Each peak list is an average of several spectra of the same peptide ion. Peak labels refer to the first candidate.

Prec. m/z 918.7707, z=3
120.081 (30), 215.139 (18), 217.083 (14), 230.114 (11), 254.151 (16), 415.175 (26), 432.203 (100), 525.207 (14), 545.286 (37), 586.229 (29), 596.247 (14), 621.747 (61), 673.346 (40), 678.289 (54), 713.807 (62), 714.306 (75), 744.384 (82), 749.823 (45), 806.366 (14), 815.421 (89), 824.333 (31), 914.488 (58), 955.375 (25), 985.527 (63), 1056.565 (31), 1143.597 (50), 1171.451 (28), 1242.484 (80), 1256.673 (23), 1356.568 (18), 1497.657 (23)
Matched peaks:
* 432.203 = y3 +PC[Carbamidomethyl]R
* 545.286 = y4 +L
* 673.346 = y5 +Q
* 744.384 = y6 +A
* 815.421 = y7 +A
* 914.488 = y8 +V
* 985.527 = y9 +A
* 1056.565 = y10 +A
* 1143.597 = y11 +S
* 1256.673 = y12 +L
* 525.207 = b4
* 596.247 = b5 +A
* 1356.568 = b12
* 714.306 = b13++ +A
* 749.823 = b14++ +A
* 806.366 = b15++ +L
* 415.175 = y3-NH3
* 217.083 = TD internal
* 230.114 = SAA internal
* 120.081 = immonium F
Ranking:
#1 Q[Gln->pyro-Glu]FHEANN[Deamidated]MTDALAALSAAVAAQLPC[Carbamidomethyl]R (55%)
#2 Q[Gln->pyro-Glu]FHEAN[Deamidated]NMTDALAALSAAVAAQLPC[Carbamidomethyl]R (45%)
Species: Escherichia coli

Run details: The specimen is from Escherichia coli. Ion dissociation was performed by HCD.